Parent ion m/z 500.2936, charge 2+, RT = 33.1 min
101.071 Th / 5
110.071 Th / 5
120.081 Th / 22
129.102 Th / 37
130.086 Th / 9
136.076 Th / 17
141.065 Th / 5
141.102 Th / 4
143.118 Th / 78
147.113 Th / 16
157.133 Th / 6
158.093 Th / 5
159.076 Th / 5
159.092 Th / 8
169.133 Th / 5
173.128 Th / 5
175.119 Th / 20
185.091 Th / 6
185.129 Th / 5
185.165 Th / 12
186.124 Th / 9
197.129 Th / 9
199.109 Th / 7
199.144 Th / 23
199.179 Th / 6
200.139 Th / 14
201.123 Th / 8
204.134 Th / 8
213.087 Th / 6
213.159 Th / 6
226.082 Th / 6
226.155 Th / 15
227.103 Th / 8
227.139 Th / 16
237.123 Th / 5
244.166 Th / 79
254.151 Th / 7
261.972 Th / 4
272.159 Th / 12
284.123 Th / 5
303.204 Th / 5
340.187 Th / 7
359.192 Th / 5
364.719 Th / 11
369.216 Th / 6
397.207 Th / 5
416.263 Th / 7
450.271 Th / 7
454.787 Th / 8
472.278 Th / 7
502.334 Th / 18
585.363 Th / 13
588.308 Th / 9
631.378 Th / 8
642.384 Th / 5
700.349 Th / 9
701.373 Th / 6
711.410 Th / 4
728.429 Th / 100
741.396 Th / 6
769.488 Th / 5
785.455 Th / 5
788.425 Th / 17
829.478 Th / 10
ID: (cam)-ITPELLTR
How sure: medium
Explained peaks: a1 at 143.118, y1-NH3 at 158.093, y1 at 175.119, int TP at 199.109, int PE at 227.103, a2 at 244.166, b2-H2O at 254.151, b2 at 272.159, int PEL at 340.187, y6²⁺ at 364.719, b3 at 369.216, y4 at 502.334, y5 at 631.378, y6-NH3 at 711.410, y6 at 728.429, y7 at 829.478

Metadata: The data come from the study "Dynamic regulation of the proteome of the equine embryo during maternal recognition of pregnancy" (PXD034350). Sample species: Equus caballus. Proteins were digested with trypsin. Instrument and fragmentation method: Q Exactive HF, HCD.